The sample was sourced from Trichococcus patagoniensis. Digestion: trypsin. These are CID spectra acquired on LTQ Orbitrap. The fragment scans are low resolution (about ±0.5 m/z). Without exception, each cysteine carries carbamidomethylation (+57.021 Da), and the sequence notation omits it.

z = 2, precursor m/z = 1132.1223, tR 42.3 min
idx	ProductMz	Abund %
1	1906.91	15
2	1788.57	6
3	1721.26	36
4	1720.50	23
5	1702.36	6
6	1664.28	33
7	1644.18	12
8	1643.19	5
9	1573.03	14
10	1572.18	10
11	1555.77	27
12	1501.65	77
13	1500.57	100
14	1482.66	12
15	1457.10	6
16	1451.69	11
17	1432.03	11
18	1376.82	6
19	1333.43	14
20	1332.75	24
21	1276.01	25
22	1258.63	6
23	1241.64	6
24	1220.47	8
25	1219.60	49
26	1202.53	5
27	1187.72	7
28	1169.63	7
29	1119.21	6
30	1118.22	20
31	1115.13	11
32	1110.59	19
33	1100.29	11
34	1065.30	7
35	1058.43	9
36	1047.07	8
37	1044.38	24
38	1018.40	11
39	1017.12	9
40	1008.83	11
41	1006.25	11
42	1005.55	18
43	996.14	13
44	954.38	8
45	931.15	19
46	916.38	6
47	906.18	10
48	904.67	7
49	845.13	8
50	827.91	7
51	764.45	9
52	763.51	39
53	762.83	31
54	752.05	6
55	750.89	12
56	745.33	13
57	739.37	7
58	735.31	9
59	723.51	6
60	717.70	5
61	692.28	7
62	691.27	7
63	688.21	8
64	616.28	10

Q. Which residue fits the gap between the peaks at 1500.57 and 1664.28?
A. The residue mass of tyrosine (Y) is 163.06, which matches the gap of 163.71.

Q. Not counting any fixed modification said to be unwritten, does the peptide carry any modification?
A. No modifications to list.

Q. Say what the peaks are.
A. 691.27 y7; 735.31 a6; 745.33 b6-H2O; 750.89 y15++; 763.51 b6; 764.45 b6 isotope; 904.67 y9; 1005.55 y10; 1018.40 y19++; 1044.38 b9; 1202.53 y12-NH3; 1219.60 y12; 1220.47 y12 isotope; 1241.64 b11-NH3; 1258.63 b11; 1332.75 y13; 1500.57 y15; 1501.65 y15 isotope; 1555.77 b14-NH3; 1573.03 b14; 1664.28 y16; 1721.26 y17; 1906.91 y18

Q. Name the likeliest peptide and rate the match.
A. VKEWGYPALTITNVAGSTLSR (90%)

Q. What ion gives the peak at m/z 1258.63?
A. The identity of the m/z 1258.63 peak is b11: the first 11 residues (VKEWGYPALTI), charge 1+.